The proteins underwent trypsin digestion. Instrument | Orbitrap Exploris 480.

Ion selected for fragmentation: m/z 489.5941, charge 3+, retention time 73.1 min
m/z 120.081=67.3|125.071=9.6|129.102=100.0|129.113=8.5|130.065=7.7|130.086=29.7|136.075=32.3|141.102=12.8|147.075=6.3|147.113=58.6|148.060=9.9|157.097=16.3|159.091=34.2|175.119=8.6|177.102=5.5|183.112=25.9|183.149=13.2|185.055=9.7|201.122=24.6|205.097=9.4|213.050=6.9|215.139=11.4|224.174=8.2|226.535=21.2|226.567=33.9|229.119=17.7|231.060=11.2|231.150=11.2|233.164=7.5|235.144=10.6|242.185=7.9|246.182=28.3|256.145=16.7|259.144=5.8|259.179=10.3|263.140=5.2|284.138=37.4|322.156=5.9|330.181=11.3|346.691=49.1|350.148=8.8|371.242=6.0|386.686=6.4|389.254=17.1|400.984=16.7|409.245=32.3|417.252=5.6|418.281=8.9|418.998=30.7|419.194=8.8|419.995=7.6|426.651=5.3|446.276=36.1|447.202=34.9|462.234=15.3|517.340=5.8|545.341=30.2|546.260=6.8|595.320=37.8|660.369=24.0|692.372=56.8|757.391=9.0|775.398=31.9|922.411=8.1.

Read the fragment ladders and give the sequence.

The precursor m/z of 489.5941 at charge 3+ translates to a neutral mass of 1465.760 Da.

y fragments, read from the C-terminus, starting with one water and one proton (19.018):
y1 147.113: +128.095 = K
y2 246.182: +99.069 = V
y3 409.245: +163.063 = Y
y4 595.320: +186.075 = W
y5 692.372: +97.052 = P
Gap between the last y ion and the whole peptide (MH+): 774.40 = unidentified residues

b series, read from the N-terminus, beginning at a proton (1.007):
b2 242.185: +241.178 = a gap that could be K + L/I
b3 389.254: +147.069 = F
b4 446.276: +57.022 = G
b5 545.341: +99.065 = V
b6 660.369: +115.028 = D
b7 775.398: +115.029 = D

These steps get as far as <241.178>FGVDDPWYVK, leaving the gaps open.

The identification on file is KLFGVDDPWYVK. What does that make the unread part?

Gap 241.178 -> KL (241.179)
Calculated mass 1465.761 Da; observed 1465.760 Da.

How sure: 99%
Assignments:
m/z 129.102: y1-H2O
m/z 120.081: immonium F
m/z 147.113: y1
m/z 692.372: y5
m/z 346.691: y5 2+
m/z 595.320: y4
m/z 284.138: int PW
m/z 446.276: b4
m/z 447.202: int PWY
m/z 159.091: immonium W
m/z 136.075: immonium Y
m/z 409.245: y3
m/z 775.398: b7
m/z 545.341: b5
m/z 130.086: y1-NH3
m/z 246.182: y2
m/z 660.369: b6
m/z 389.254: b3
m/z 256.145: int PW-CO
m/z 157.097: int GV
m/z 231.060: int DD
m/z 235.144: int YV-CO
m/z 205.097: int FG
m/z 757.391: b7-H2O
m/z 418.281: a4
m/z 419.194: int FGVD
m/z 350.148: int WY
m/z 224.174: b2-H2O
m/z 242.185: b2
m/z 371.242: b3-H2O
m/z 322.156: int WY-CO
m/z 417.252: int LFGV
m/z 177.102: int FG-CO
m/z 263.140: int YV